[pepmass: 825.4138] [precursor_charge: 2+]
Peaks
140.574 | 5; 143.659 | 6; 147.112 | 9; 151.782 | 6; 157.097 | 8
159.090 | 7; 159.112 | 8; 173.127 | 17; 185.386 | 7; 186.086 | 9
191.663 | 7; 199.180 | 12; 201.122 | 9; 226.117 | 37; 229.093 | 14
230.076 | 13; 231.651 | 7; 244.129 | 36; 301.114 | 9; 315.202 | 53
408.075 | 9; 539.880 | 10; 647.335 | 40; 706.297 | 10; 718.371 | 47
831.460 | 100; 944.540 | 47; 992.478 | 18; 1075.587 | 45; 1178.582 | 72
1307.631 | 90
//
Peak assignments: y1 at 147.11, y6 at 647.34, y7 at 718.37, y8 at 831.46, y9 at 944.54, y10 at 1075.59, y11 at 1178.58, y12 at 1307.63, b3 at 244.13, b7 at 706.30, b3-H2O at 226.12, a2 at 159.11, int. GV at 157.10, int. TV-CO at 173.13, int. AN at 186.09, int. TV at 201.12, int. ND at 230.08, int. AND at 301.11
Putative IDs:
1. VSGVECMIIANDATVK: 0.99
Formula: C69H120N18O24S2; Precursor mass error: -2.0 ppm; Intensity explained: 79%; Cleavages seen: 9 of 15; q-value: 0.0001; Neutral mass: 1648.813 Da; Order not shown by the fragments: V1-G3, N11-V15

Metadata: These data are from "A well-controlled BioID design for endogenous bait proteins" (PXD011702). The sample was obtained from Homo sapiens. HCT116 cells, doxorubicin 1 µM and biotin 50 µM for 24 h, RIPA lysis, streptavidin bead enrichment of biotinylated proteins, on-bead trypsin digestion, label-free LC-MS/MS on Q Exactive (HCD). Experimental condition: strain: HCT116; material: cells; treatment: doxorubicin and biotin; dose: doxorubicin 1 µM; biotin 50 µM; time: 24 h; medium: McCoy's 5A with dialyzed FBS; extract: streptavidin enrichment of biotinylated proteins. Proteolysis was carried out with trypsin. The instrument in this experiment was Q Exactive. Processing: isotope clusters collapsed and converted to charge 1; other peaks left as measured.